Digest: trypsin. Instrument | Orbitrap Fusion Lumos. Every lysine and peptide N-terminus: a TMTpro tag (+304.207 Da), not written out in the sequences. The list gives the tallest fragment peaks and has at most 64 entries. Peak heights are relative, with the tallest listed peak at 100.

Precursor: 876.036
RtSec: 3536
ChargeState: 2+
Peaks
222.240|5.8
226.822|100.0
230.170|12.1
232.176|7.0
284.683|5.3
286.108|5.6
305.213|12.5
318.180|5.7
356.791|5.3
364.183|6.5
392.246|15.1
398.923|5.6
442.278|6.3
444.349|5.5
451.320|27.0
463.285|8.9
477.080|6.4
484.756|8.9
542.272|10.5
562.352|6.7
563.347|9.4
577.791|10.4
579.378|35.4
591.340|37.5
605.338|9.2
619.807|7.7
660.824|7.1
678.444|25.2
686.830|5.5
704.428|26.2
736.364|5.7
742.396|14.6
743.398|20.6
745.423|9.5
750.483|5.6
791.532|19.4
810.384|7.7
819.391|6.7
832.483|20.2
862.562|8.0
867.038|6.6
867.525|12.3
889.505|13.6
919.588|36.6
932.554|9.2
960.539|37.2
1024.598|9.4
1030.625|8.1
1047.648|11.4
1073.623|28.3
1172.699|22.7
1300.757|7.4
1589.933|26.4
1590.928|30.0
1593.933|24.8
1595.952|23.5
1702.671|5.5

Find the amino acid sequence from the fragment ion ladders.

With m/z 876.036 and charge 2+, the precursor has a neutral mass of 1750.057 Da.

Here is the y series, read from the C-terminus and starting from water plus a proton (19.018):
y1 451.320: +432.302 = K(+304.21)
y2 579.378: +128.058 = Q
y3 678.444: +99.066 = V
y4 791.532: +113.088 = L/I
y5 862.562: +71.030 = A
y6 919.588: +57.026 = G
y7 1047.648: +128.060 = Q
The gap from the last y ion to the whole peptide (MH+) is 703.42, which corresponds to a gap, not read here

b series, reading in from the N-terminus, initial value a proton (1.007):
b1 392.246: +391.239 = S with the terminal +304.21
b2 463.285: +71.039 = A
b3 591.340: +128.055 = Q
b4 704.428: +113.088 = L/I
b5 832.483: +128.055 = Q
b6 889.505: +57.022 = G
b7 960.539: +71.034 = A
b8 1073.623: +113.084 = L/I
b9 1172.699: +99.076 = V
b10 1300.757: +128.058 = Q
Last b -> MH+ - H2O (whole peptide): 432.30 = K(+304.21)

Peptide matched to the spectrum: SAQLQGALVQK, computed mass 1750.060 Da. The steps do not tell L from I, so the letters chosen there are not shown by the ladders.

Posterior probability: 99%
Matched peaks:
m/z 305.213: intact tag
m/z 392.246: b1
m/z 451.320: y1
m/z 463.285: b2
m/z 562.352: y2-NH3
m/z 563.347: a3
m/z 579.378: y2
m/z 591.340: b3
m/z 678.444: y3
m/z 704.428: b4
m/z 791.532: y4
m/z 832.483: b5
m/z 862.562: y5
m/z 867.038: precursor-H2O²⁺
m/z 867.525: precursor-NH3²⁺
m/z 889.505: b6
m/z 919.588: y6
m/z 932.554: a7
m/z 960.539: b7
m/z 1030.625: y7-NH3
m/z 1047.648: y7
m/z 1073.623: b8
m/z 1172.699: b9
m/z 1300.757: b10